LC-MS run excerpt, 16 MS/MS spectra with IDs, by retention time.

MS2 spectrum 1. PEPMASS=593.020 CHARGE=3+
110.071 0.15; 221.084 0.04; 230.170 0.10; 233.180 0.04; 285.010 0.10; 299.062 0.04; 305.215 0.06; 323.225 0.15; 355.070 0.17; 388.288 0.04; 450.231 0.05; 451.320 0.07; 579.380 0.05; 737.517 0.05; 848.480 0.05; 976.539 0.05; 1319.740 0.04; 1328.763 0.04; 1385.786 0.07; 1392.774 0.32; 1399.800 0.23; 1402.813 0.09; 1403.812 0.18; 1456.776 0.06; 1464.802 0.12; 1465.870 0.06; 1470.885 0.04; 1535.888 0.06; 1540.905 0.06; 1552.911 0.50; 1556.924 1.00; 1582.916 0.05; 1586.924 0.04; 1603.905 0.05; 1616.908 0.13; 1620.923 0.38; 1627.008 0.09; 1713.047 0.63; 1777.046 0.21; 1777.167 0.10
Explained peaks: 451.32 (y1 +K[TMTpro]) | 579.38 (y2 +Q) | 737.52 (b1 +[TMTpro]-K[TMTpro]) | 848.48 (y5-64) | 976.54 (y6-64) | 1777.05 (p) | 305.22 (whole tag)
Candidate sequences: {"[TMTpro]-K[TMTpro]QGM[Oxidation]EQK[TMTpro]": "90%"}
Modified residues: a TMTpro tag on the N-terminus, a TMTpro tag on K1, oxidation on M4 and a TMTpro tag on K7
Neutral mass: 1776.038 Da

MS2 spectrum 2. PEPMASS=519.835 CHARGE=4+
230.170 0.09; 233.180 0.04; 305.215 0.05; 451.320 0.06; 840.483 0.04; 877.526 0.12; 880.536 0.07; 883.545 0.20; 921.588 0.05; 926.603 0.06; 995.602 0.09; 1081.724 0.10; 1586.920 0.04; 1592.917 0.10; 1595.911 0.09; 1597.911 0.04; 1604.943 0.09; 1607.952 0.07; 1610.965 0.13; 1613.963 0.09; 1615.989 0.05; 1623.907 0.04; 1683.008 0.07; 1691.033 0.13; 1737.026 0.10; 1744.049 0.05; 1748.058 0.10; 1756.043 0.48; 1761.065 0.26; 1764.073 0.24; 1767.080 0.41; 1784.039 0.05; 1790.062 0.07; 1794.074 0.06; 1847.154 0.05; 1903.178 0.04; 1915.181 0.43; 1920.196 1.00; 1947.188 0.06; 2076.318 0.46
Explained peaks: 451.32 (y1 +K[TMTpro]) | 1081.72 (y4 +PTK[TMTpro]) | 995.60 (b3 +[TMTpro]-K[TMTpro]EE) | 2076.32 (p) | 305.22 (whole tag)
Candidate sequences: {"[TMTpro]-K[TMTpro]EEPTK[TMTpro]K[TMTpro]": "90%"}
Modified residues: a TMTpro tag on the N-terminus, a TMTpro tag on K1, a TMTpro tag on K6 and a TMTpro tag on K7
Neutral mass: 2075.311 Da

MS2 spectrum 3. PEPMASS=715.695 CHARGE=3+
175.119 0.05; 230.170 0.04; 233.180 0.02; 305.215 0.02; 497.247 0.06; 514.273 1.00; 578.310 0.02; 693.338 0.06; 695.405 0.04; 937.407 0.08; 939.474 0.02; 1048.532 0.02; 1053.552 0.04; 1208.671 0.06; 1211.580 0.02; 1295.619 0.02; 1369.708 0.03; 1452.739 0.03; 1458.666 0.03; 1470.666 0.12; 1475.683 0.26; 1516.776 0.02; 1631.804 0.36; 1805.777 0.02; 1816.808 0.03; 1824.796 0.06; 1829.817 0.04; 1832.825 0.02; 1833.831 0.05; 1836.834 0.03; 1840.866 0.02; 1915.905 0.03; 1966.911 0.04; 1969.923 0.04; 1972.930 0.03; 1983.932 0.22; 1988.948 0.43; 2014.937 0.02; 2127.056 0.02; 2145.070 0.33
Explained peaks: 175.12 (y1 +R) | 514.27 (y4 +PNQ) | 1208.67 (y7 +K[TMTpro]FD) | 1452.74 (y9 +ED) | 578.31 (b3 +[TMTpro]-GSE) | 693.34 (b4 +D) | 937.41 (b6 +ED) | 1369.71 (b7 +K[TMTpro]) | 1516.78 (b8 +F) | 1631.80 (b9 +D) | 497.25 (y4-17) | 2145.07 (p) | 695.41 (int(DK[TMTpro]F)) | 305.22 (whole tag)
Candidate sequences: {"[TMTpro]-GSEDEDK[TMTpro]FDPNQR": "99%"}
Modified residues: a TMTpro tag on the N-terminus and a TMTpro tag on K7
Neutral mass: 2144.063 Da

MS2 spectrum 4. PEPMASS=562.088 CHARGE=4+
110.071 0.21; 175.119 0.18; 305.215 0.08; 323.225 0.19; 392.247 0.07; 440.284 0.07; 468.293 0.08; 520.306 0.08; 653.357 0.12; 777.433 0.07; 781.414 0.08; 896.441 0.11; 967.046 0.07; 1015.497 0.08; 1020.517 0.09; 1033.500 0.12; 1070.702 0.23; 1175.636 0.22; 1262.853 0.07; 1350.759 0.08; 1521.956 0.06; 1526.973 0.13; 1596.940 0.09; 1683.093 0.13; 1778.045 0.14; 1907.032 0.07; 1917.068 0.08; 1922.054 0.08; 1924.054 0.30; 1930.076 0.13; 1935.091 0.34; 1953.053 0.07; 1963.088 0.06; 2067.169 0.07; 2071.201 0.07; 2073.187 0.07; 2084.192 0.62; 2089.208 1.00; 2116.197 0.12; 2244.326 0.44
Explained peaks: 175.12 (y1 +R) | 468.29 (y4 +PPV) | 1070.70 (y7 +IGK[TMTpro]) | 1596.94 (y12) | 392.25 (b1 +[TMTpro]-S) | 1175.64 (b8) | 1778.05 (b11 +IGK[TMTpro]) | 2071.20 (b14 +PPV) | 305.22 (whole tag)
Candidate sequences: {"[TMTpro]-STRPNSLDIGK[TMTpro]PPVR": "90%"}
Modified residues: a TMTpro tag on the N-terminus and a TMTpro tag on K11
Neutral mass: 2244.323 Da

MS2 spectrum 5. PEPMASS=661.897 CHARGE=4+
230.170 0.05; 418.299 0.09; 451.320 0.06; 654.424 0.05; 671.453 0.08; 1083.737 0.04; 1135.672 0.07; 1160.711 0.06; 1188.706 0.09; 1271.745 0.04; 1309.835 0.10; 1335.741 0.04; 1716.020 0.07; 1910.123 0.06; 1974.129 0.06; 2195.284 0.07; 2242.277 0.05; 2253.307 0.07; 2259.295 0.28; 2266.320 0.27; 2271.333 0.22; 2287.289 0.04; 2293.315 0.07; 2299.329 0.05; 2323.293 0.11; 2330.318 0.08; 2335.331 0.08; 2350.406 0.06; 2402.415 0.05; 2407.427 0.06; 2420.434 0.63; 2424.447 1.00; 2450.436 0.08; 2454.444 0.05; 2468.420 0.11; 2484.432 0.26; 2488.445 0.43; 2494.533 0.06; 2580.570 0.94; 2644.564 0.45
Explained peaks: 451.32 (y1 +K[TMTpro]) | 1083.74 (y4 +SLK[TMTpro]) | 1309.84 (y6 +PE) | 1974.13 (y12) | 418.30 (b1 +[TMTpro]-L) | 671.45 (b3 +PR) | 1188.71 (b8) | 1335.74 (b9 +M[Oxidation]) | 1716.02 (y10-64) | 1910.12 (y12-64) | 654.42 (b3-17) | 1271.75 (b9-64) | 1160.71 (a8) | 2644.56 (p)
Candidate sequences: {"[TMTpro]-LPRPPPPEM[Oxidation]PESLK[TMTpro]K[TMTpro]": "90%"}
Modified residues: a TMTpro tag on the N-terminus, oxidation on M9, a TMTpro tag on K14 and a TMTpro tag on K15
Neutral mass: 2643.559 Da

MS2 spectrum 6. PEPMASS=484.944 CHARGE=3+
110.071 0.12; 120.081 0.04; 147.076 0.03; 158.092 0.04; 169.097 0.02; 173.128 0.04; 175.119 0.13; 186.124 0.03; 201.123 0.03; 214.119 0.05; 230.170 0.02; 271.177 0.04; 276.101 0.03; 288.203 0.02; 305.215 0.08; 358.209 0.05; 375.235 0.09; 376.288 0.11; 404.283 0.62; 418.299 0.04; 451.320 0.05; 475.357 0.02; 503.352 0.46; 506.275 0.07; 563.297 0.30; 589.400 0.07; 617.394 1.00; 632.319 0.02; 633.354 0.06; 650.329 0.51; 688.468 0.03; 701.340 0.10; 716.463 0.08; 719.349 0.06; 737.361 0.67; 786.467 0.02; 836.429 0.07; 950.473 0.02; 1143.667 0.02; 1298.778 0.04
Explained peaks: 175.12 (y1 +R) | 288.20 (y2 +L) | 375.24 (y3 +S) | 506.28 (y4 +M) | 563.30 (y5 +G) | 650.33 (y6 +S) | 737.36 (y7 +S) | 836.43 (y8 +V) | 950.47 (y9 +N) | 404.28 (b1 +[TMTpro]-V) | 503.35 (b2 +V) | 617.39 (b3 +N) | 716.46 (b4 +V) | 158.09 (y1-17) | 271.18 (y2-17) | 358.21 (y3-17) | 632.32 (y6-18) | 719.35 (y7-18) | 786.47 (b5-17) | 376.29 (a1) | 475.36 (a2) | 589.40 (a3) | 688.47 (a4) | 173.13 (int(SL-28)) | 186.12 (int(VN-28)) | 201.12 (int(SL)) | 214.12 (int(VN)) | 276.10 (int(SGM)) | 305.22 (whole tag)
Candidate sequences: {"[TMTpro]-VVNVSSGMSLR": "99%"}
Modified residues: a TMTpro tag on the N-terminus
Neutral mass: 1451.810 Da

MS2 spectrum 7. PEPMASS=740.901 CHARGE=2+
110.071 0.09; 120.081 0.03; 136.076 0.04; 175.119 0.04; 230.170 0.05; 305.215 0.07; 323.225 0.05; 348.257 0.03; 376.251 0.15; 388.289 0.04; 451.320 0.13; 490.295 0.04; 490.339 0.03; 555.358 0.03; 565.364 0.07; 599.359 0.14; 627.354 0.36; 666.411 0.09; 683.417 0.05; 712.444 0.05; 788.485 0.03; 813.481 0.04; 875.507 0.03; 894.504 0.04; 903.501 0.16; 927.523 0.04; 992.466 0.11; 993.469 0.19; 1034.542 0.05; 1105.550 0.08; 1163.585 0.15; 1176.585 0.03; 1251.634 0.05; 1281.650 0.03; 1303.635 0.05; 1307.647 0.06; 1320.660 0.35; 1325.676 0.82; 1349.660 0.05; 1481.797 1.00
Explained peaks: 175.12 (y1 +R) | 992.47 (y8) | 1105.55 (y9 +I) | 376.25 (b1 +[TMTpro]-A) | 788.49 (b5) | 348.26 (a1) | 305.22 (whole tag)
Candidate sequences: {"[TMTpro]-AIPTTIMNC[Carbamidomethyl]R": "90%"}
Modified residues: a TMTpro tag on the N-terminus and carbamidomethylation on C9
Neutral mass: 1479.787 Da

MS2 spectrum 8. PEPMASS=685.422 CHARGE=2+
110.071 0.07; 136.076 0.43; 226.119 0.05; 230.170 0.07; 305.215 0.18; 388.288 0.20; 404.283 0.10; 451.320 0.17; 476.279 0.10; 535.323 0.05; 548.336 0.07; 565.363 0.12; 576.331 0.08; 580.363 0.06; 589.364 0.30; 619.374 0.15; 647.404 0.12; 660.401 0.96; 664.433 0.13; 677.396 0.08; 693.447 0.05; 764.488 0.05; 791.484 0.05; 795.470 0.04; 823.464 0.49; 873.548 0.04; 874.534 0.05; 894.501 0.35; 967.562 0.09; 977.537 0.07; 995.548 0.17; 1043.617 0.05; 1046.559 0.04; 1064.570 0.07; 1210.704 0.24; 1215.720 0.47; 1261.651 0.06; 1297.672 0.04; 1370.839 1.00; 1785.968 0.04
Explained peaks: 451.32 (y1 +K[TMTpro]) | 580.36 (y2 +E) | 693.45 (y3 +I) | 764.49 (y4 +A) | 404.28 (b1 +[TMTpro]-V) | 535.32 (b2 +M) | 677.40 (b4 +AA) | 305.22 (whole tag)
Candidate sequences: {"[TMTpro]-VMAAIEK[TMTpro]": "90%"}
Modified residues: a TMTpro tag on the N-terminus and a TMTpro tag on K7
Neutral mass: 1368.829 Da

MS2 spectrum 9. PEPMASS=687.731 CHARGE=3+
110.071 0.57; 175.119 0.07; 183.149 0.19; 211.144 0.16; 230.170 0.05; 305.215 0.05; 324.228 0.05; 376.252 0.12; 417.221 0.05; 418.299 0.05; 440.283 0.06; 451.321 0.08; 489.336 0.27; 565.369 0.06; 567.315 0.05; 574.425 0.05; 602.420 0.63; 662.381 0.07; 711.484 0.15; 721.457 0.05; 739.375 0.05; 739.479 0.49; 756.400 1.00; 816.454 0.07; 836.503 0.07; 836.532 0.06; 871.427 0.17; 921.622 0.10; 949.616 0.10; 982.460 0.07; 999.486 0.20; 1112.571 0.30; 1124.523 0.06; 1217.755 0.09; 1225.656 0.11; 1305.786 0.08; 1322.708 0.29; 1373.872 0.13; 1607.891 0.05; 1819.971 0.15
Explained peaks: 175.12 (y1 +R) | 417.22 (y3 +QN) | 756.40 (y6 +PIE) | 871.43 (y7 +D) | 999.49 (y8 +Q) | 1112.57 (y9 +L) | 1225.66 (y10 +L) | 1322.71 (y11 +P) | 376.25 (b1 +[TMTpro]-A) | 489.34 (b2 +L) | 602.42 (b3 +L) | 739.48 (b4 +H) | 836.53 (b5 +P) | 949.62 (b6 +L) | 1305.79 (b9 +LQD) | 739.38 (y6-17) | 982.46 (y8-17) | 574.43 (a3) | 711.48 (a4) | 921.62 (a6) | 183.15 (int(PL-28)) | 211.14 (int(PL)) | 324.23 (int(PLL)) | 567.32 (int(PLLQD)) | 110.07 (imm H) | 305.22 (whole tag)
Candidate sequences: {"[TMTpro]-ALLHPLLQDPIEQNR": "99%"}
Modified residues: a TMTpro tag on the N-terminus
Neutral mass: 2060.171 Da

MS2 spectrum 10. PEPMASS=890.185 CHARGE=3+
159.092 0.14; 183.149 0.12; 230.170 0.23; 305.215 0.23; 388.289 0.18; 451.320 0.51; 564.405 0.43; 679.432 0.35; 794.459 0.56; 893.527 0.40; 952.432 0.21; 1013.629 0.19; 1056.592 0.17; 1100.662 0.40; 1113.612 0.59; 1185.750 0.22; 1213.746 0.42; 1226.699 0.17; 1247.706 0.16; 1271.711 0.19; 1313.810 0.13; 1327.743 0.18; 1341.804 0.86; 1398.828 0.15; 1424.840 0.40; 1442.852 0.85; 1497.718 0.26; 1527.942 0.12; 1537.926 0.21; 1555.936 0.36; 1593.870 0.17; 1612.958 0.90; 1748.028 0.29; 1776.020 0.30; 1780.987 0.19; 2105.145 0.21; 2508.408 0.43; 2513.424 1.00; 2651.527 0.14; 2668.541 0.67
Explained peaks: 451.32 (y1 +K[TMTpro]) | 564.41 (y2 +L) | 679.43 (y3 +D) | 794.46 (y4 +D) | 893.53 (y5 +V) | 1056.59 (y6 +Y) | 1113.61 (y7 +G) | 1226.70 (y8 +L) | 1327.74 (y9 +T) | 1013.63 (b3 +[TMTpro]-FK[TMTpro]E) | 1100.66 (b4 +S) | 1213.75 (b5 +I) | 1341.80 (b6 +Q) | 1442.85 (b7 +T) | 1555.94 (b8 +L) | 1612.96 (b9 +G) | 1776.02 (b10 +Y) | 2105.15 (b13 +VDD) | 1424.84 (b7-18) | 1537.93 (b8-18) | 1185.75 (a5) | 1313.81 (a6) | 1527.94 (a8) | 1748.03 (a10) | 2668.54 (p) | 305.22 (whole tag)
Candidate sequences: {"[TMTpro]-FK[TMTpro]ESIQTLGYVDDLK[TMTpro]": "99%"}
Modified residues: a TMTpro tag on the N-terminus, a TMTpro tag on K2 and a TMTpro tag on K15
Neutral mass: 2667.533 Da

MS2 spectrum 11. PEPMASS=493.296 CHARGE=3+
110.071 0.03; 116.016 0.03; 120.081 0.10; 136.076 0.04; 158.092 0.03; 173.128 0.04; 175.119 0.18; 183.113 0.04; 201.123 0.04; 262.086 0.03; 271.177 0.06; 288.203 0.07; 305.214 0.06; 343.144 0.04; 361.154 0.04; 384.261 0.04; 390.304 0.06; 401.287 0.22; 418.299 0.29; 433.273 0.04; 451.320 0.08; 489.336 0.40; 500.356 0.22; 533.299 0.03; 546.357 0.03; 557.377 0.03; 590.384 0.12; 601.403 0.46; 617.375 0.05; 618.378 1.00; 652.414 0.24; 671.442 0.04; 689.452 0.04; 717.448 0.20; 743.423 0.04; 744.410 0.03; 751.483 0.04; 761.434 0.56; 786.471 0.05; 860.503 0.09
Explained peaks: 175.12 (y1 +R) | 288.20 (y2 +L) | 401.29 (y3 +L) | 500.36 (y4 +V) | 601.40 (y5 +T) | 761.43 (y6 +C[Carbamidomethyl]) | 860.50 (y7 +V) | 418.30 (b1 +[TMTpro]-L) | 489.34 (b2 +A) | 618.38 (b3 +E) | 717.45 (b4 +V) | 158.09 (y1-17) | 271.18 (y2-17) | 384.26 (y3-17) | 743.42 (y6-18) | 744.41 (y6-17) | 390.30 (a1) | 590.38 (a3) | 689.45 (a4) | 173.13 (int(TV-28)) | 183.11 (int(TV-18)) | 201.12 (int(TV)) | 262.09 (int(C[Carbamidomethyl]T)) | 343.14 (int(VC[Carbamidomethyl]T-18)) | 361.15 (int(VC[Carbamidomethyl]T)) | 305.21 (whole tag)
Candidate sequences: {"[TMTpro]-LAEVC[Carbamidomethyl]TVLLR": "99%"}
Modified residues: a TMTpro tag on the N-terminus and carbamidomethylation on C5
Neutral mass: 1476.866 Da

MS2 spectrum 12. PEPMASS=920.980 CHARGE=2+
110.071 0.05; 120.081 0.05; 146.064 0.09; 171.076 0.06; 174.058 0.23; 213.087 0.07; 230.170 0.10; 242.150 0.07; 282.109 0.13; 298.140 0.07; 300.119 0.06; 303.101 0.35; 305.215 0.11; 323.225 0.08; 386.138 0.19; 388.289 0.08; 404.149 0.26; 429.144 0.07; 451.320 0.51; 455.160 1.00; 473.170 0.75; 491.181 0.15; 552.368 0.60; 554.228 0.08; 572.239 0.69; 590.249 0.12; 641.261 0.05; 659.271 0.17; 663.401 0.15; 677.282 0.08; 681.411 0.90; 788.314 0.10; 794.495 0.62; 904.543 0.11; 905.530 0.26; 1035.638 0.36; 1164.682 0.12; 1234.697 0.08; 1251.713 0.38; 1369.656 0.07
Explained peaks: 451.32 (y1 +K[TMTpro]) | 552.37 (y2 +T) | 681.41 (y3 +E) | 794.50 (y4 +I) | 1035.64 (y6 +IQ) | 1164.68 (y7 +E) | 1251.71 (y8 +S) | 174.06 (b1 +[Acetyl]-M) | 303.10 (b2 +E) | 404.15 (b3 +T) | 491.18 (b4 +S) | 590.25 (b5 +V) | 677.28 (b6 +S) | 663.40 (y3-18) | 904.54 (y5-18) | 905.53 (y5-17) | 1234.70 (y8-17) | 386.14 (b3-18) | 473.17 (b4-18) | 572.24 (b5-18) | 659.27 (b6-18) | 788.31 (b7-18) | 146.06 (a1) | 242.15 (int(IQ)) | 305.22 (whole tag)
Candidate sequences: {"[Acetyl]-METSVSEIQIETK[TMTpro]": "99%"}
Modified residues: acetylation on the N-terminus and a TMTpro tag on K13
Neutral mass: 1839.945 Da

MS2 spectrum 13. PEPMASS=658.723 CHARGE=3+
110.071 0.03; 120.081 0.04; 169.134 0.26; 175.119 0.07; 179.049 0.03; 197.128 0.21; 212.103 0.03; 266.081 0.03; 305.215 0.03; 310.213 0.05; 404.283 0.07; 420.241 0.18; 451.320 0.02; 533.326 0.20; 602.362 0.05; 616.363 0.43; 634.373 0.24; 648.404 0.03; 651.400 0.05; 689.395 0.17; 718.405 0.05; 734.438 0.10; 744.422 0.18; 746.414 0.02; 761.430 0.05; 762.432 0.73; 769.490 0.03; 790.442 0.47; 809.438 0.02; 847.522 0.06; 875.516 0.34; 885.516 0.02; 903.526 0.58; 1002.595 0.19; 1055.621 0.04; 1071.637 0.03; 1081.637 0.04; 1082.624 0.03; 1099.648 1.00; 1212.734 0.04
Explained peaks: 175.12 (y1 +R) | 602.36 (y5) | 689.40 (y6 +S) | 790.44 (y7 +T) | 903.53 (y8 +I) | 1002.60 (y9 +V) | 1099.65 (y10 +P) | 1212.73 (y11 +L) | 420.24 (b1 +[TMTpro]-D) | 533.33 (b2 +L) | 634.37 (b3 +T) | 762.43 (b4 +Q) | 875.52 (b5 +L) | 1071.64 (b7 +PV) | 885.52 (y8-18) | 1081.64 (y10-18) | 1082.62 (y10-17) | 616.36 (b3-18) | 744.42 (b4-18) | 734.44 (a4) | 847.52 (a5) | 169.13 (int(PV-28)) | 197.13 (int(PV)) | 310.21 (int(LPV)) | 305.22 (whole tag)
Candidate sequences: {"[TMTpro]-DLTQLPVITSNTIVR": "99%"}
Modified residues: a TMTpro tag on the N-terminus
Neutral mass: 1973.147 Da

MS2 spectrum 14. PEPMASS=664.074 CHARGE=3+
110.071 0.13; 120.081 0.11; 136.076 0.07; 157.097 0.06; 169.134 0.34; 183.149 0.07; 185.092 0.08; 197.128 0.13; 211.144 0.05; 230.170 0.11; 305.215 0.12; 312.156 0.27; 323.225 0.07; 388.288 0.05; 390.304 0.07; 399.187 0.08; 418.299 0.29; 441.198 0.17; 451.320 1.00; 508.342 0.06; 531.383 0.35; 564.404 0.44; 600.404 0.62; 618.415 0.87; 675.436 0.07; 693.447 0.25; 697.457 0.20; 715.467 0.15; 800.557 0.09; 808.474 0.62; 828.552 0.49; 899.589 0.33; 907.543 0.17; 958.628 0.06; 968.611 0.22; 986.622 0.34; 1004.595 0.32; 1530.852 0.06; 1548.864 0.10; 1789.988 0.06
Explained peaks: 451.32 (y1 +K[TMTpro]) | 564.40 (y2 +I) | 693.45 (y3 +E) | 808.47 (y4 +D) | 907.54 (y5 +V) | 1004.60 (y6 +P) | 418.30 (b1 +[TMTpro]-L) | 531.38 (b2 +I) | 618.42 (b3 +S) | 715.47 (b4 +P) | 828.55 (b5 +L) | 899.59 (b6 +A) | 986.62 (b7 +S) | 675.44 (y3-18) | 600.40 (b3-18) | 697.46 (b4-18) | 968.61 (b7-18) | 390.30 (a1) | 800.56 (a5) | 958.63 (a7) | 157.10 (int(SP-28)) | 169.13 (int(PV-28)) | 183.15 (int(PL-28)) | 185.09 (int(SP)) | 197.13 (int(PV)) | 211.14 (int(PL)) | 312.16 (int(PVD)) | 399.19 (int(SPVD)) | 441.20 (int(PVDE)) | 305.22 (whole tag)
Candidate sequences: {"[TMTpro]-LISPLASPVDEIK[TMTpro]": "99%"}
Modified residues: a TMTpro tag on the N-terminus and a TMTpro tag on K13
Neutral mass: 1989.200 Da

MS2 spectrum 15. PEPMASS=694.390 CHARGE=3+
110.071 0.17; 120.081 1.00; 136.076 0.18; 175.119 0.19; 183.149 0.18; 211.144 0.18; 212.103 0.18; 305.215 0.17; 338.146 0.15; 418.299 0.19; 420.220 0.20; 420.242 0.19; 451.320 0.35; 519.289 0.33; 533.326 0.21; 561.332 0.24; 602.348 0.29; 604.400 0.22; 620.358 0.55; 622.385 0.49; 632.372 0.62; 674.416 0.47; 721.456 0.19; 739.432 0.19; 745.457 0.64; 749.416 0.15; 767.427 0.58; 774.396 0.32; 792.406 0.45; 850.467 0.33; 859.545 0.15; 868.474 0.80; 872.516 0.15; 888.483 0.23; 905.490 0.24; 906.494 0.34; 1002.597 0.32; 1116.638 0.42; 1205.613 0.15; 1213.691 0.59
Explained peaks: 175.12 (y1 +R) | 420.22 (y4 +SAS) | 519.29 (y5 +V) | 632.37 (y6 +L) | 745.46 (y7 +I) | 1002.60 (y10 +GSL) | 1116.64 (y11 +N) | 1213.69 (y12 +P) | 420.24 (b1 +[TMTpro]-D) | 533.33 (b2 +L) | 620.36 (b3 +S) | 767.43 (b4 +F) | 868.47 (b5 +T) | 602.35 (b3-18) | 749.42 (b4-18) | 850.47 (b5-18) | 1205.61 (b9-18) | 739.43 (a4) | 212.10 (int(PN)) | 120.08 (imm F) | 305.22 (whole tag)
Candidate sequences: {"[TMTpro]-DLSFTPNGSLILVSASR": "99%"}
Modified residues: a TMTpro tag on the N-terminus
Neutral mass: 2080.148 Da

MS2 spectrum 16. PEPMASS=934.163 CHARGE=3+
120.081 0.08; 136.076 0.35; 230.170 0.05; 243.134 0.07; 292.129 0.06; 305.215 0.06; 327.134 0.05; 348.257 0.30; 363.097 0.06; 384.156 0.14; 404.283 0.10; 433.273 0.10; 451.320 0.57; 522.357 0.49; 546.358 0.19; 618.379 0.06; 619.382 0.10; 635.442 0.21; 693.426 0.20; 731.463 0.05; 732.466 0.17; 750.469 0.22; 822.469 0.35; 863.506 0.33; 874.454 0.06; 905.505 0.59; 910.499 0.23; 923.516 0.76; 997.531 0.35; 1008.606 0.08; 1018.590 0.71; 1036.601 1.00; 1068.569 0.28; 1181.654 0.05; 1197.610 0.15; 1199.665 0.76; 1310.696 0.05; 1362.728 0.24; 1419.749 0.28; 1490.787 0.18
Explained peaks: 451.32 (y1 +K[TMTpro]) | 522.36 (y2 +A) | 635.44 (y3 +L) | 750.47 (y4 +D) | 910.50 (y5 +C[Carbamidomethyl]) | 997.53 (y6 +S) | 1068.57 (y7 +A) | 1197.61 (y8 +E) | 1310.70 (y9 +L) | 433.27 (b1 +[TMTpro]-Q) | 546.36 (b2 +I) | 693.43 (b3 +F) | 822.47 (b4 +E) | 923.52 (b5 +T) | 1036.60 (b6 +I) | 1199.67 (b7 +Y) | 1362.73 (b8 +Y) | 1419.75 (b9 +G) | 1490.79 (b10 +A) | 905.51 (b5-18) | 1018.59 (b6-18) | 1181.65 (b7-18) | 1008.61 (a6) | 243.13 (int(LE)) | 292.13 (int(YGA)) | 327.13 (int(YY)) | 363.10 (int(SC[Carbamidomethyl]D)) | 384.16 (int(YYG)) | 120.08 (imm F) | 136.08 (imm Y) | 305.22 (whole tag)
Candidate sequences: {"[TMTpro]-QIFETIYYGALEASC[Carbamidomethyl]DLAK[TMTpro]": "99%"}
Modified residues: a TMTpro tag on the N-terminus, carbamidomethylation on C15 and a TMTpro tag on K19
Neutral mass: 2799.467 Da

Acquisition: In terms of species, the sample is from Rattus norvegicus. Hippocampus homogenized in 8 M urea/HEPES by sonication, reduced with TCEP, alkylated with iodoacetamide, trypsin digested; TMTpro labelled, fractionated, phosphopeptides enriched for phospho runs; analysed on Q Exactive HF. The sample: material: hippocampus; time: young adult (8 weeks old at start); tmt mix: ethanol gavage and water gavage rats; fraction: 11. For digestion, trypsin was used. The spectra were recorded on Q Exactive HF.